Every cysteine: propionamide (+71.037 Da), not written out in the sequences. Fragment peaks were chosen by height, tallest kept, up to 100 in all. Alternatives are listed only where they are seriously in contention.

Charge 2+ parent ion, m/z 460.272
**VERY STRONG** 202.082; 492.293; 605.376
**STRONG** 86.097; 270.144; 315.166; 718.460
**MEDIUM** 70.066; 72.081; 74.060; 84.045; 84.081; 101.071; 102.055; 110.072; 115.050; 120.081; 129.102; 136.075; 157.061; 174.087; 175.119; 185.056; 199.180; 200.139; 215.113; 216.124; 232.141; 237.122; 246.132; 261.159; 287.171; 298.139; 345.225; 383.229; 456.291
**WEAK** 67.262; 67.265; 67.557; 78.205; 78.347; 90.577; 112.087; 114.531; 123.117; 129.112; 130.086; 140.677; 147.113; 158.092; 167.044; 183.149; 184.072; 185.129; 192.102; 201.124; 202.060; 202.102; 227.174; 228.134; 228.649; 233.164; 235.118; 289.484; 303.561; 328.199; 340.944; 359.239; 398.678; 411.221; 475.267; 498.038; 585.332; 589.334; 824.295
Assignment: SNLVFLAR
Estimated confidence: highly likely, 85%
Runners-up: none close
Modified residues: none
Molecular formula: C42H70N12O11
Share of listed intensity explained: 54%
Protein match: Zinc finger protein 516 (ZNF516, A0A3Q1MIB4)
Protein positions: 786-793
Protein's organism: Bos taurus
Labelled peaks: 202.082 [b2]; 605.376 [y5]; 86.097 [immonium L/I]; 315.166 [b3]; 718.460 [y6]; 185.056 [b2-NH3]; 120.081 [immonium F]; 175.119 [y1]; 72.081 [immonium V]; 174.087 [a2]; 261.159 [internal-FL]; 298.139 [b3-NH3]; 287.171 [a3]; 200.139 [internal-NL-CO]; 233.164 [internal-FL-CO]; 158.092 [y1-NH3]; 228.134 [internal-NL]; 359.239 [y3]; 112.087 [immonium R-NH3]; 184.072 [b2-H2O]; 185.129 [internal-LA]; 129.112 [immonium R]

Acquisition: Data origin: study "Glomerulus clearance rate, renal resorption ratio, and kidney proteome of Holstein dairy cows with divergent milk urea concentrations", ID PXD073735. In terms of species, the sample is from Bos taurus. The peptides result from digestion with trypsin. Measurements were performed with Q Exactive HF as the instrument.